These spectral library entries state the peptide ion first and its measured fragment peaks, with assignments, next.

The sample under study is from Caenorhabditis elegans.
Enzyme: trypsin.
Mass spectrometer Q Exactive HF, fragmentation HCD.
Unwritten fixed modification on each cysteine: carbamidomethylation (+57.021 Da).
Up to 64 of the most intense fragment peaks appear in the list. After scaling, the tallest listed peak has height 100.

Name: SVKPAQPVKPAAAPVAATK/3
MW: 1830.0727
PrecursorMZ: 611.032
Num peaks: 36
129.102 100 y1-H2O
130.086 8 y1-NH3
147.113 11 y1
159.113 12 a2
169.097 8 b2-H2O
169.133 9
197.129 2
212.139 3
218.150 4
229.053 5
240.097 3
248.161 4 y2
297.156 13 PAQ internal
311.172 2 PAAA internal
325.224 8 VKP internal
355.069 11
356.071 13
395.470 2
408.227 3 PAAAP internal
425.249 2 KPAQ internal
448.765 10 y10(2+)
493.273 2
577.832 8
578.834 20
586.359 5 y6
621.375 3 PAQPVK internal
657.399 4 y7
728.430 4 y8
758.944 10 y16(2+)
759.450 12 y16(2+) 13C
807.468 4 b8
822.995 8 y17(2+)
896.523 25 y10
945.532 5
1024.617 3 y11
1220.732 3 y13
Confidence in the match: near certain

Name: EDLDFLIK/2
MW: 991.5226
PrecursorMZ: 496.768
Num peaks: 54
70.029 1
70.065 6
72.081 1
84.045 12 immonium E-H2O
84.081 12 immonium K-NH3
86.097 100 immonium L/I
88.039 3 immonium D
102.055 12 a1
120.081 17 immonium F
129.102 14 y1-H2O
130.086 24 y1-NH3
139.050 2
147.113 44 y1
155.082 2
181.061 12
183.113 2
199.071 13
199.180 4
201.123 7 DL-CO internal
209.056 1
217.082 5 a2
217.133 3
227.066 13 b2-H2O
229.118 7 DL internal
233.165 3 FL-CO internal
235.108 4 DF-CO internal
242.186 4 y2-H2O
245.077 5 b2
260.197 28 y2
261.160 7 FL internal
263.102 10 DF internal
294.144 4
312.155 4
340.150 7 b3-H2O
344.144 2 DLD internal
373.281 11 y3
376.187 19 LDF internal
391.160 3
409.171 5
427.180 2
437.165 2
455.178 18 b4-H2O
461.277 1
489.272 4 LDFL internal
491.216 1 DLDF internal
520.350 16 y4
547.300 2
574.250 2
602.248 4 b5-H2O
617.368 2 y5-H2O
635.377 28 y5
747.414 2
748.461 9 y6
863.491 3 y7
Confidence in the match: near certain

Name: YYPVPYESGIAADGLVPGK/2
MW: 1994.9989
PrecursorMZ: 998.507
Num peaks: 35
147.113 4 y1
169.133 53 PV-CO internal
197.128 24 PV internal
204.133 5 y2
228.770 2
233.128 11 YP-CO internal
261.123 15 YP internal
299.139 34 a2
301.187 100 y3
327.134 48 b2
360.190 3 YPV internal
390.166 14 PYE internal
400.254 8 y4
424.186 26 b3
523.249 3 b4
570.362 12 y6
619.305 3
647.302 5 PYESGI internal
667.346 3
685.371 4
718.341 9
737.383 15 y15(2+)
756.419 5 y8
784.422 4
789.376 5
827.459 8 y9
904.401 8
981.448 3 b8-H2O
1074.505 9
1075.529 3
1084.596 9 y12
1155.573 3
1173.580 21
1214.651 3
1473.760 36 y15
Confidence in the match: near certain